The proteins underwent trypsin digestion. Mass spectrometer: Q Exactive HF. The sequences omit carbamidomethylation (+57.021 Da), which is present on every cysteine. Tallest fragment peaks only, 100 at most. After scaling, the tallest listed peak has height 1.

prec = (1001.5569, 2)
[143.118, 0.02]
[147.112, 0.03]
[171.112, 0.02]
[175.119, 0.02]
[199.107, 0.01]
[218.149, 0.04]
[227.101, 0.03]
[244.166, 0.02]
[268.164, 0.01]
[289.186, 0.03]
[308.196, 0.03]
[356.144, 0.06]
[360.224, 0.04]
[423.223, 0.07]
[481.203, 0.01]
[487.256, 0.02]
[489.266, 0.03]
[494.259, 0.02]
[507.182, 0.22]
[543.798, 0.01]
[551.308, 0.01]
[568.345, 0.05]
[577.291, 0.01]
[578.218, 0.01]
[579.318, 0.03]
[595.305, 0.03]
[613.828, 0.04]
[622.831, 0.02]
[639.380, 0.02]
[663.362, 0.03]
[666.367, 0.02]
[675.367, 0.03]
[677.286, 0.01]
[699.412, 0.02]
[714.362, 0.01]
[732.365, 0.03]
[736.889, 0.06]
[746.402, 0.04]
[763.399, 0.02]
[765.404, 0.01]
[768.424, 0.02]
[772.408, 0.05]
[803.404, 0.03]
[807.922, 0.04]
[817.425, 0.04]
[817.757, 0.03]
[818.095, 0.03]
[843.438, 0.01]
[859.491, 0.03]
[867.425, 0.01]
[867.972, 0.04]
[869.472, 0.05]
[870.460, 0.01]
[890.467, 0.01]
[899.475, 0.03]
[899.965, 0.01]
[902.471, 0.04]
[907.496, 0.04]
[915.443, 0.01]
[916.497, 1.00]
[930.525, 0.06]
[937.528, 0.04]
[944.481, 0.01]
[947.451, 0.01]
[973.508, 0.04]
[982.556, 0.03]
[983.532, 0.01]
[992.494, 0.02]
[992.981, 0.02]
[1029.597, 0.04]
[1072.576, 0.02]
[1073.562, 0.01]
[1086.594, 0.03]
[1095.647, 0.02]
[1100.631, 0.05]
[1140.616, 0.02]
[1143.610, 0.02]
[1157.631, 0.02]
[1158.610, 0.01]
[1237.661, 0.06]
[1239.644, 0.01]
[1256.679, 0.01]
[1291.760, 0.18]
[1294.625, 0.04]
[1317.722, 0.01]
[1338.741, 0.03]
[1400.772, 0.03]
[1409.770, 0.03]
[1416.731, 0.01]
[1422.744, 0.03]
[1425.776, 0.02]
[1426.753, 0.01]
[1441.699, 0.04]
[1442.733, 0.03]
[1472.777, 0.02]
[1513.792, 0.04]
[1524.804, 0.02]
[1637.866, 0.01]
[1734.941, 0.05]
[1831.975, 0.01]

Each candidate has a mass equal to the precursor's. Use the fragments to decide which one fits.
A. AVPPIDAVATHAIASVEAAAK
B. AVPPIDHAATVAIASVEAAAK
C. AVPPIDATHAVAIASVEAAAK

Result: C, AVPPIDATHAVAIASVEAAAK.

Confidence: very high
What each peak is: y1 = 147.112, y2 = 218.149, y3 = 289.186, y4 = 360.224, y5 = 489.266, y7 = 675.367, y8 = 746.402, y9 = 859.491, y10 = 930.525, y11 = 1029.597, y12 = 1100.631, y14 = 1338.741, y15 = 1409.770, y16 = 1524.804, y17 = 1637.866, y18 = 1734.941, y18²⁺ = 867.972, y19 = 1831.975, y19²⁺ = 916.497, b2 = 171.112, b3 = 268.164, b8 = 765.404, b9 = 902.471, b10 = 973.508, b10²⁺ = 487.256, b11 = 1072.576, b12 = 1143.610, b13 = 1256.679, y19-H2O²⁺ = 907.496, a2 = 143.118, int. PPI = 308.196, int. PPID = 423.223, int. PPIDA = 494.259, int. PPIDAT = 595.305